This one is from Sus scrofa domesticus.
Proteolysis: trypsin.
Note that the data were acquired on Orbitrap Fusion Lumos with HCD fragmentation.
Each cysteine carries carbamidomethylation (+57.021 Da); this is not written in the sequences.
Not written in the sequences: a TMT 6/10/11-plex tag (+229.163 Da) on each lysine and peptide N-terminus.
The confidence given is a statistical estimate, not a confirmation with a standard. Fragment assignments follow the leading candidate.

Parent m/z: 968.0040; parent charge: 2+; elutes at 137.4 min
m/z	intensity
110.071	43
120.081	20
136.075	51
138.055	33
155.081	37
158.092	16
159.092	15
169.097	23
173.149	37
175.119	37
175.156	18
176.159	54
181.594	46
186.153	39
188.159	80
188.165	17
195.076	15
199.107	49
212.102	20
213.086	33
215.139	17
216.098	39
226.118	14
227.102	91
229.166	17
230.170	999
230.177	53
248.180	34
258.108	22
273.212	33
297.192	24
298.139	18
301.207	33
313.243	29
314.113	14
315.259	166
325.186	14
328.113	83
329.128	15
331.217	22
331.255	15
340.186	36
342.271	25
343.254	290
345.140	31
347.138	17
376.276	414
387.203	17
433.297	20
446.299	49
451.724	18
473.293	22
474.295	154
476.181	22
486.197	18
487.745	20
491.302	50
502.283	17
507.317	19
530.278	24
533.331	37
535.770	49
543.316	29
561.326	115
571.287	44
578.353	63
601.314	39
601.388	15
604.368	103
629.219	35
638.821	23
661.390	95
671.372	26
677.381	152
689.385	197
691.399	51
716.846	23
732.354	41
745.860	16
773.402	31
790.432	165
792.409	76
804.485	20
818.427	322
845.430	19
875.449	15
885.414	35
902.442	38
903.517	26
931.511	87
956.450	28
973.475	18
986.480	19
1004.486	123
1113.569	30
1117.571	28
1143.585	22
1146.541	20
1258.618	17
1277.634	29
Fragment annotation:
376.276,y1
491.302,y2
677.381,y3
792.409,y4
1004.486,y6
1117.571,y7
343.254,b1
474.295,b2
561.326,b3
689.385,b4
818.427,b5
931.511,b6
1143.585,b8
1258.618,b9
473.293,y2-H2O
986.480,y6-H2O
543.316,b3-H2O
671.372,b4-H2O
315.259,a1
446.299,a2
533.331,a3
661.390,a4
790.432,a5
903.517,a6
213.086,int PD
216.098,int SQ
258.108,int QE
328.113,int PDD
329.128,int MSQ-H2O
340.186,int ELP
345.140,int SQE
347.138,int MSQ
476.181,int MSQE
629.219,int PDDWD
159.092,W immonium
230.170,whole tag
Rank 1: LMSQELPDDWDK
How sure: secure
PTMs: only the fixed ones
Chemical formula: C80[13C]8H137N17[15N]2O27S
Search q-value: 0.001
Measured neutral mass: 1933.993 Da
Termini: one end was not made by the enzyme
Residues whose order the peaks leave open: P7-D8